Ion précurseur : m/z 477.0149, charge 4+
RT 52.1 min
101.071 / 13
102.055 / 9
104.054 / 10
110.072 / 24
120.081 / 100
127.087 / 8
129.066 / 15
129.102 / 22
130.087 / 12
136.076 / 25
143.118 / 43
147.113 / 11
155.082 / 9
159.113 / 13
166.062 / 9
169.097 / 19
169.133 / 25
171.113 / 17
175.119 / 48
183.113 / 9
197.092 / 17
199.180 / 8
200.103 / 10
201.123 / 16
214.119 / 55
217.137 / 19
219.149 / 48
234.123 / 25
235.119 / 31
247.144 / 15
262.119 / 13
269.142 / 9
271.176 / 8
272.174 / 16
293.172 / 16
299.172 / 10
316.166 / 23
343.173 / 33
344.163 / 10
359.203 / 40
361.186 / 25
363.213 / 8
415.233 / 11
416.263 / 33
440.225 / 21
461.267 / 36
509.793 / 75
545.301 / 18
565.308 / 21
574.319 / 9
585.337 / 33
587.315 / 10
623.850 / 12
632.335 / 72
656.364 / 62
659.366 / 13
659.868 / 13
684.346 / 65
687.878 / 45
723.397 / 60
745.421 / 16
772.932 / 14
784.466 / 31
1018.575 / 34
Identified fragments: y1 +R = 175.119 | y5 = 585.337 | y5 2+ = 293.172 | y7 +KA = 784.466 | y8 2+ +H = 461.267 | y9 +P = 1018.575 | y9 2+ = 509.793 | y10 2+ +E = 574.319 | y11 2+ +V = 623.850 | y12 2+ +A = 659.366 | y13 2+ +G = 687.878 | y14 2+ +A = 723.397 | y15 2+ +V = 772.932 | b2 +VN = 214.119 | b3 +F = 361.186 | y10-H2O 2+ = 565.308 | b2-NH3 = 197.092 | b3-H2O = 343.173 | b3-NH3 = 344.163 | internal AG-CO = 101.071 | internal AG = 129.066 | internal VA-CO = 143.118 | internal AP = 169.097 | internal VA = 171.113 | internal AGA = 200.103 | internal FV-CO = 219.149 | internal NF-CO = 234.123 | internal PH = 235.119 | internal FV = 247.144 | internal NF = 262.119 | internal VAGA = 299.172 | internal PHK = 363.213 | immonium E = 102.055 | immonium H = 110.072 | immonium F = 120.081 | y12 2+ isotope = 659.868
Matches: {"VNFVAGAVEPHKAPALER": 0.99}
PTMs: none | Elemental formula: C86H137N25O24 | Calculated mass: 1904.0268 Da | Precursor mass error: +1.9 ppm | Explained intensity: 62% | Source protein: V-type proton ATPase 116 kDa subunit a 3 (TCIRG1, Q13488) | Location: 167-184 | Protein's organism: Homo sapiens | Observed mass: 1904.030 Da
Likely interfering peptide: REGPPFISEAAVR [z=3] - y4 = 416.263 | b4 = 440.225 | y5 = 545.301 | y6 = 632.335 | b6 = 684.346 | y7 = 745.421

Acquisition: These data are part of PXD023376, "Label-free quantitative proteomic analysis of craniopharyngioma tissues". Source organism: Homo sapiens. Recorded for this sample: material: tumor tissue; clinical group: papillary craniopharyngioma. Digested with trypsin. These are HCD spectra acquired on Q Exactive Plus.